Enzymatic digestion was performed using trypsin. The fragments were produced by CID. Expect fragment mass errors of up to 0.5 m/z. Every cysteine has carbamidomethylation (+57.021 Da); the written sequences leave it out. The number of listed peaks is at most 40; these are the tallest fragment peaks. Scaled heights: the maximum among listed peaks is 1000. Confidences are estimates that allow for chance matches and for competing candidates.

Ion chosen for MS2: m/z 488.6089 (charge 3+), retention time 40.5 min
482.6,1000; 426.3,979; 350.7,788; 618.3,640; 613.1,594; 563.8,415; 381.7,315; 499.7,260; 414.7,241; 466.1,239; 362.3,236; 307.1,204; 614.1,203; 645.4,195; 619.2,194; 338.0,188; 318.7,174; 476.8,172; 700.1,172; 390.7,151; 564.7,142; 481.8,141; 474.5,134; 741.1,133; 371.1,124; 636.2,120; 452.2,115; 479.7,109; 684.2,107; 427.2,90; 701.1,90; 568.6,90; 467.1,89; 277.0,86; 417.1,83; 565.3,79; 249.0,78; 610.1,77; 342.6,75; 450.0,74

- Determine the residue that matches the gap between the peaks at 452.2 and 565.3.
  Delta = 113.1; match: leucine or isoleucine (L/I) (residue mass 113.1).

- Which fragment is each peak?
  {"y2": 338.0, "y3": 466.1, "y4": 613.1, "y4²⁺": 307.1, "y5": 684.2, "y5²⁺": 342.6, "y6": 741.1, "y6²⁺": 371.1, "y7²⁺": 414.7, "y8²⁺": 450.0, "b4": 452.2, "b5": 565.3, "b6²⁺": 318.7, "b7²⁺": 362.3, "b8²⁺": 390.7, "b9²⁺": 426.3, "b10²⁺": 499.7, "b11²⁺": 563.8, "b8-H2O²⁺": 381.7, "b6 or b12-H2O²⁺": 636.2, "b12²⁺ or y12-H2O²⁺": 645.4, "precursor-H2O³⁺": 482.6, "y3 M+1": 467.1, "y4 M+1": 614.1}

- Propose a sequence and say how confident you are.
  RPVVIASGAFQYR [99%]

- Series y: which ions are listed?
  y2, y3, y4, y5, y6, y7 and y8.

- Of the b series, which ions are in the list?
  b4, b5, b6, b7, b8, b9, b10 and b11.